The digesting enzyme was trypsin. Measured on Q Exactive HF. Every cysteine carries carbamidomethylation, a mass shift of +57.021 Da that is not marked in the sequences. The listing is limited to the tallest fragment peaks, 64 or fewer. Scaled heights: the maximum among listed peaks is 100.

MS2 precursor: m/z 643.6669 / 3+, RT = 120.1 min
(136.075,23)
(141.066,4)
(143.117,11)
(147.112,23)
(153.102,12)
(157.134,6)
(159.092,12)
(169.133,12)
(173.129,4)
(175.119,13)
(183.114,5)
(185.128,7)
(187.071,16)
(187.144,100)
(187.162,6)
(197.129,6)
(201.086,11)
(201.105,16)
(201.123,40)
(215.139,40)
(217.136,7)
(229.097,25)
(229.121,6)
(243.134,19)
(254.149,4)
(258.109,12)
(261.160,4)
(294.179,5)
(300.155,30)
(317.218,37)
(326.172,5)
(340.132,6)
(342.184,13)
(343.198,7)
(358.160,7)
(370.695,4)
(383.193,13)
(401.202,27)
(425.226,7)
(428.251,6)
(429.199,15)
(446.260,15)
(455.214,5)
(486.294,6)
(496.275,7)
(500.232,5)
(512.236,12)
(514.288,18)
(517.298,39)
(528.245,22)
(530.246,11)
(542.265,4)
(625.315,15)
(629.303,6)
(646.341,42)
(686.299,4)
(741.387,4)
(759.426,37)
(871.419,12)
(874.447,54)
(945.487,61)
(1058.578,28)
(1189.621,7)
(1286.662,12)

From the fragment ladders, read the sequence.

The neutral mass calculated from the precursor m/z 643.6669 and charge 3+ is 1927.979 Da.

From the C-terminus, the y series, with water plus one proton (19.018) as its origin:
y1 147.112: +128.094 = K
y3 317.218: +170.106 = a gap, perhaps A + V, or G + L/I
y4 446.260: +129.042 = E
y5 517.298: +71.038 = A
y6 646.341: +129.043 = E
y7 759.426: +113.085 = L/I
y8 874.447: +115.021 = D
y9 945.487: +71.040 = A
y10 1058.578: +113.091 = L/I
y11 1189.621: +131.043 = M
y12 1286.662: +97.041 = P
Remainder from the last y ion to MH+: 642.32 = a stretch of undetermined residues

b series, read from the N-terminus, beginning at a proton (1.007):
b2 215.139: +214.132 = a gap, perhaps L/I + T
b(n) 401.202: +186.063 = a gap, perhaps W, or A + D, or E + G
b(n) 514.288: +113.086 = L/I
b(n) 871.419: +357.131 = a stretch of undetermined residues

From b 514.288, y 1286.662 and the neutral mass: 129.04 = E

Partial sequence: [214.132][186.063]LEPMLADLEAE[170.106]K. Leu and Ile weigh the same, so both are written L.

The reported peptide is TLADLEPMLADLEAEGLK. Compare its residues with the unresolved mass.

TL accounts for the 214.132 gap (calc. 214.132).
AD accounts for the 186.063 gap (calc. 186.064).
GL accounts for the 170.106 gap (calc. 170.106).
Whole peptide: calculated 1927.981 Da, measured 1927.979.

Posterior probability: 0.99
Peak identities: 147.112 is y1; 317.218 is y3; 446.260 is y4; 517.298 is y5; 646.341 is y6; 759.426 is y7; 874.447 is y8; 945.487 is y9; 1058.578 is y10; 1189.621 is y11; 1286.662 is y12; 215.139 is b2; 401.202 is b4; 514.288 is b5; 871.419 is b8; 428.251 is y4-H2O; 197.129 is b2-H2O; 383.193 is b4-H2O; 496.275 is b5-H2O; 625.315 is b6-H2O; 187.144 is a2; 486.294 is a5; 157.134 is internal LA-CO; 185.128 is internal LA; 187.071 is internal AD; 201.086 is internal EA; 243.134 is internal LE; 258.109 is internal AEG; 300.155 is internal LAD; 342.184 is internal PML; 358.160 is internal DLE; 429.199 is internal ADLE; 455.214 is internal DLEP; 528.245 is internal PMLAD